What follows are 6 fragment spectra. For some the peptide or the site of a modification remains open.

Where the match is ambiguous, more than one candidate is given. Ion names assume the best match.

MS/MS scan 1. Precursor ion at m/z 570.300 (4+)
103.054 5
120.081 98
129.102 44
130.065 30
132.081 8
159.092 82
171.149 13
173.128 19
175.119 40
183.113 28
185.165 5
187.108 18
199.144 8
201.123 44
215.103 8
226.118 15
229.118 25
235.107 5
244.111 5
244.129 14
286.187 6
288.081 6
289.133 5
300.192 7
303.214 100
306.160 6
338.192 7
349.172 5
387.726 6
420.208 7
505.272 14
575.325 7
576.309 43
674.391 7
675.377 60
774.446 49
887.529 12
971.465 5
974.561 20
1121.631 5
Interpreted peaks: 303.214: y2 +RK; 774.446: y6; 387.726: y6²⁺; 887.529: y7 +I; 974.561: y8 +S; 1121.631: y9 +F; 129.102: y1-H2O; 286.187: y2-NH3; 120.081: immonium F
Leading candidate: EQVRLDQETGFSITELQRK as its M+1 isotope (0.75); or EQVRLDQ[+0.9840]ETGFSITELQRK (0.05); or EQ[+0.9840]VRLDQETGFSITELQRK (0.05)
The 1 Da shift has two readings: isotope or deamidation.

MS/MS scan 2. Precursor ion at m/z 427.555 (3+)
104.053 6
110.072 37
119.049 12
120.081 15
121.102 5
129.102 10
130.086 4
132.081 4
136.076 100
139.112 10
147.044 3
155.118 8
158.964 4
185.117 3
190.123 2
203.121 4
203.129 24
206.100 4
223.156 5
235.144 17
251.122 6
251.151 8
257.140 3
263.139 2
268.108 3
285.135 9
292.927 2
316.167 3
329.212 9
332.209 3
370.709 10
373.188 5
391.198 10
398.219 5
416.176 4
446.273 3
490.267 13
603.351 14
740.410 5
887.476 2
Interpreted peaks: 391.198: y3 +N[-17.0265]FK; 490.267: y4 +V; 603.351: y5 +L; 740.410: y6 +H; 370.709: y6²⁺; 887.476: y7 +F; 263.139: b2 +YV; 129.102: y1-H2O; 130.086: y1-NH3; 373.188: y3-H2O; 235.144: a2; 223.156: internal HL-CO; 251.151: internal HL; 257.140: internal FH-CO; 285.135: internal FH; 398.219: internal FHL; 416.176: internal MFH; 104.053: immonium M; 110.072: immonium H; 120.081: immonium F; 136.076: immonium Y
Leading candidate: YVMFHLVN[-17.0265]FK (0.75)

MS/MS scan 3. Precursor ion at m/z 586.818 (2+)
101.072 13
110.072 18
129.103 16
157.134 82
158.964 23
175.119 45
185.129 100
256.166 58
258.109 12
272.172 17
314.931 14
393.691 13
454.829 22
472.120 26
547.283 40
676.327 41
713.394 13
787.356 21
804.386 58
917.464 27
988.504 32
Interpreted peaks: 175.119: y1 +R; 547.283: y5; 676.327: y6 +Q[+0.9840]; 804.386: y7 +Q; 917.464: y8 +I; 988.504: y9 +A; 185.129: b2 +LA; 256.166: b3 +A; 787.356: y7-NH3; 393.691: y7-H2O²⁺; 157.134: a2; 258.109: internal QQ[+0.9840]; 101.072: immonium Q
Leading candidate: LAAIQQ[+0.9840]SGVER (0.99)
Modifications: deamidation on Q6
Share of listed intensity explained: 78%
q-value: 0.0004

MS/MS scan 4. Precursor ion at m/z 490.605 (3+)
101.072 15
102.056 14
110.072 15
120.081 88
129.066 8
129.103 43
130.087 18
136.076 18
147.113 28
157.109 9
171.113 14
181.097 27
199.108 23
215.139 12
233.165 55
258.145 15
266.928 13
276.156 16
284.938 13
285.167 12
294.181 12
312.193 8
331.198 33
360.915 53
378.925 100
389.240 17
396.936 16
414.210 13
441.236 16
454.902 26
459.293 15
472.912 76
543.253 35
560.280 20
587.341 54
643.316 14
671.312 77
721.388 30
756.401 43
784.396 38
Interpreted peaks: 147.113: y1 +K; 276.156: y2 +E; 389.240: y3 +L; 587.341: y5 +PT; 285.167: b2 +RQ; 414.210: b3 +Q[+0.9840]; 543.253: b4 +E; 671.312: b5 +Q; 784.396: b6 +L; 129.103: y1-H2O; 130.087: y1-NH3; 258.145: y2-H2O; 643.316: a5; 756.401: a6; 294.181: internal PTL-H2O; 312.193: internal PTL; 441.236: internal PTLE; 101.072: immonium Q; 102.056: immonium E
Leading candidate: RQQ[+0.9840]EQLVPTLEK (0.90); or RQ[+0.9840]QEQLVPTLEK (0.10)
Positional isomers that this scan does not fully resolve.
Modifications: deamidation on Q3
Share of listed intensity explained: 42%
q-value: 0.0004

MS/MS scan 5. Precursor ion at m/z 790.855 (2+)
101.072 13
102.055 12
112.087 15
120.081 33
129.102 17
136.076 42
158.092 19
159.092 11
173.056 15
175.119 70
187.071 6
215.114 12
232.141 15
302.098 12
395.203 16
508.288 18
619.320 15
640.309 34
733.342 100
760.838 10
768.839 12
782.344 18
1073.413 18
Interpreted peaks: 175.119: y1 +R; 232.141: y2 +G; 395.203: y3 +Y; 508.288: y4 +L; 640.309: y10²⁺; 733.342: y12²⁺ +GE; 173.056: b2 +DG; 302.098: b3 +E; 1073.413: b9; 158.092: y1-NH3; 215.114: y2-NH3; 782.344: precursor-NH3²⁺; 187.071: internal GE; 101.072: immonium Q; 102.055: immonium E; 112.087: immonium R-NH3; 120.081: immonium F; 136.076: immonium Y
Leading candidate: DGETFQLMELYGR and a sodium ion in place of a proton (+21.982 Da), position not fixed by the fragments (0.90)

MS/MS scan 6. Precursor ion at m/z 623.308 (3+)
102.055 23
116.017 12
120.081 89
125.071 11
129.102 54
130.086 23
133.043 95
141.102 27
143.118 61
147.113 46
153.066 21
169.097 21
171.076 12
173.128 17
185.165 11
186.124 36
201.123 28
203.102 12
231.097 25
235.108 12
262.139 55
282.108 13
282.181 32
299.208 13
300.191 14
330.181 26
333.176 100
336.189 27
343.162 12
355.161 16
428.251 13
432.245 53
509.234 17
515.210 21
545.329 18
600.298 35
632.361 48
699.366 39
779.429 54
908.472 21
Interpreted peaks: 147.113: y1 +K; 262.139: y2 +D; 333.176: y3 +A; 432.245: y4 +V; 545.329: y5 +L; 632.361: y6 +S; 779.429: y7 +F; 908.472: y8 +E; 300.191: b2 +IK[+58.0055]; 600.298: b5 +ENG; 699.366: b6 +V; 129.102: y1-H2O; 130.086: y1-NH3; 282.181: b2-H2O; 173.128: internal SL-CO; 201.123: internal SL; 203.102: internal TE-CO; 231.097: internal TE; 235.108: internal FS; 102.055: immonium E; 120.081: immonium F; 133.043: immonium C(cam)
Leading candidate: IK[+58.0055]ENGVC[+57.0215]TEFSLVADK (0.70)

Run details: Organism(s): Rattus norvegicus. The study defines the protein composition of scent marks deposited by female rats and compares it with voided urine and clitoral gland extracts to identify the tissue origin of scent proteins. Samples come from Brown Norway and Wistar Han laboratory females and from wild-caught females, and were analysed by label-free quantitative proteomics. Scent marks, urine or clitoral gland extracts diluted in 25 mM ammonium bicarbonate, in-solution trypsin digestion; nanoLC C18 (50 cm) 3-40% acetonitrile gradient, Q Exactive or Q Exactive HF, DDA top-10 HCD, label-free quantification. Digestion of the proteins employed trypsin.